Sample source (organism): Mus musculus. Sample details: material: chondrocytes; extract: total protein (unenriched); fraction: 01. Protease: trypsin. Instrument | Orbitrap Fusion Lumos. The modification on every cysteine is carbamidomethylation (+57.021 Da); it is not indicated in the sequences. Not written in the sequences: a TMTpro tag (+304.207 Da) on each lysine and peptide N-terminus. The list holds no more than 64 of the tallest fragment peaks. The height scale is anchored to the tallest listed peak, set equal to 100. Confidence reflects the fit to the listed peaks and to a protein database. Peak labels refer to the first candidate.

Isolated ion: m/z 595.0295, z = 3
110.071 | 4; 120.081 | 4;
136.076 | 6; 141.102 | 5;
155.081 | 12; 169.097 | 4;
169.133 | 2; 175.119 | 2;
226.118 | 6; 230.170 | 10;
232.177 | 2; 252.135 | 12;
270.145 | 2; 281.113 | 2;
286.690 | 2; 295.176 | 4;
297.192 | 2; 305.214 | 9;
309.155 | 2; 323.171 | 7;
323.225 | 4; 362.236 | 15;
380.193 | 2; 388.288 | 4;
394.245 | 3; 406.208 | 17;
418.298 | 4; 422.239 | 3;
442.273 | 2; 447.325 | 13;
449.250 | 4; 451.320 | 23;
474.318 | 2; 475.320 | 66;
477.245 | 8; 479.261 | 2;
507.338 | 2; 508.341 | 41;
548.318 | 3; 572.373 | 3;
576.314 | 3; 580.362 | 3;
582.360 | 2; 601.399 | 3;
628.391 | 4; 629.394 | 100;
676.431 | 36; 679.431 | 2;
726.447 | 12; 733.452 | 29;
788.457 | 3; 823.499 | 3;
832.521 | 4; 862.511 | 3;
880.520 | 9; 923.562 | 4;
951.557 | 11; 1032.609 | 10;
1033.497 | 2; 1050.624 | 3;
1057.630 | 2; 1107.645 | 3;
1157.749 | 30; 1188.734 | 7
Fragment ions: 141.102 [int(PA-CO)]; 155.081 [int(PG)]; 169.097 [int(PA)]; 226.118 [int(PGA)]; 252.135 [int(PGP)]; 305.214 [cleaved tag]; 309.155 [int(GPPG)]; 323.171 [int(PPGA)]; 362.236 [b1]; 406.208 [int(PGPPG)]; 422.239 [int(PPGAV)]; 447.325 [a2]; 451.320 [y1]; 475.320 [b2]; 477.245 [int(PGPPGA)]; 479.261 [int(PPGAVG)]; 508.341 [y2]; 572.373 [b3]; 601.399 [a4]; 629.394 [b4]; 676.431 [y4]; 726.447 [b5]; 733.452 [y5]; 823.499 [b6]; 832.521 [y6]; 862.511 [b7-H2O]; 880.520 [b7]; 923.562 [a8]; 951.557 [b8]; 1032.609 [b9-H2O]; 1050.624 [b9]; 1057.630 [y9]; 1107.645 [b10]
ID: GLPGPPGAVGPAGK
Conf.: 99%
Mods: only the fixed ones
Elemental formula: C69[13C]14H137N17[15N]4O21
Calculated mass: 1782.0649 Da
Bonds covered: 12 of 13
Neutral mass: 1782.067 Da
Stretches of unproven order: P11-A12